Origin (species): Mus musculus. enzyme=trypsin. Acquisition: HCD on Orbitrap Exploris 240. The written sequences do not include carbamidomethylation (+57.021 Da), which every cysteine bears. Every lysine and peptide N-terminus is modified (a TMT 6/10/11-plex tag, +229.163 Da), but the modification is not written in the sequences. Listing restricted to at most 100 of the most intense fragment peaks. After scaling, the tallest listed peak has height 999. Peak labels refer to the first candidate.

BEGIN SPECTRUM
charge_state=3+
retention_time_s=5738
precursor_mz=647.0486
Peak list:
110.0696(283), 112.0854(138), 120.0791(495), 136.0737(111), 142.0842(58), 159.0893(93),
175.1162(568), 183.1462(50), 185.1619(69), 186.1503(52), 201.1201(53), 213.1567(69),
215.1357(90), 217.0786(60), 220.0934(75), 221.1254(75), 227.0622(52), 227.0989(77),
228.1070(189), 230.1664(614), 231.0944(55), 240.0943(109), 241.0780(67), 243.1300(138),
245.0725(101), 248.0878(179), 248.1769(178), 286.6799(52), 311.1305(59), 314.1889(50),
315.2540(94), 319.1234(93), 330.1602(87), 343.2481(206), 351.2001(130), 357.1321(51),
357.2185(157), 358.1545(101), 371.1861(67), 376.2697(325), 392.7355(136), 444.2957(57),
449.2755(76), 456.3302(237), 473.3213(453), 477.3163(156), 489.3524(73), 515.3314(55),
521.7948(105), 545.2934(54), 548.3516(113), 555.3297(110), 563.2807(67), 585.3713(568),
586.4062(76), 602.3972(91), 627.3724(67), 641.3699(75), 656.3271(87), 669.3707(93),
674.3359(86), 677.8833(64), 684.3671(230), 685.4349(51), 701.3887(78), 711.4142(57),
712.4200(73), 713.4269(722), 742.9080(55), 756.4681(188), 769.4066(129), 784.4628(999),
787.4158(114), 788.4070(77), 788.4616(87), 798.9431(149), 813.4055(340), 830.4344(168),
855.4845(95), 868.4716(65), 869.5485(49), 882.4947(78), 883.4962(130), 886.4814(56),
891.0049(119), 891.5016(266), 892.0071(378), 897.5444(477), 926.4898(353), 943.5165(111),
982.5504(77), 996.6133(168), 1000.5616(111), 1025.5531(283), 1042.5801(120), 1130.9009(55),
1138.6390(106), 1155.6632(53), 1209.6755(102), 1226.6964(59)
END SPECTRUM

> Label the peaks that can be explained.
- 175.1162: y1 +R
- 444.2957: y3 +LR
- 286.6799: y4++ +Q
- 701.3887: y5 +E
- 351.2001: y5++
- 830.4344: y6 +E
- 943.5165: y7 +I
- 1042.5801: y8 +V
- 521.7948: y8++
- 1155.6632: y9 +L
- 1226.6964: y10 +A
- 677.8833: y11++ +Q
- 798.9431: y13++ +LE
- 343.2481: b1 +L
- 456.3302: b2 +L
- 585.3713: b3 +E
- 713.4269: b4 +Q
- 784.4628: b5 +A
- 897.5444: b6 +L
- 996.6133: b7 +V
- 314.1889: y2-NH3
- 555.3297: y4-NH3
- 684.3671: y5-NH3
- 813.4055: y6-NH3
- 926.4898: y7-NH3
- 1025.5531: y8-NH3
- 1138.6390: y9-NH3
- 1209.6755: y10-NH3
- 669.3707: y11-NH3++
- 315.2540: a1
- 685.4349: a4
- 756.4681: a5
- 869.5485: a6
- 641.3699: p-NH3+++
- 185.1619: internal LV-CO
- 213.1567: internal LV
- 215.1357: internal LE-CO
- 243.1300: internal LE
- 371.1861: internal LEQ
- 112.0854: immonium R-NH3
- 230.1664: whole tag

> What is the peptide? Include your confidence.
LLEQALVIEEQLRR
Confidence: confident, 99%

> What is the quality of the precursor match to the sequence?
Expected m/z 647.0561; deviation -11.6 ppm.

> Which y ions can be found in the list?
y1, y3, y4, y5, y6, y7, y8, y9, y10, y11 and y13.

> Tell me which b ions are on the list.
b1, b2, b3, b4, b5, b6 and b7.

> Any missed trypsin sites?
n = 1; after R13.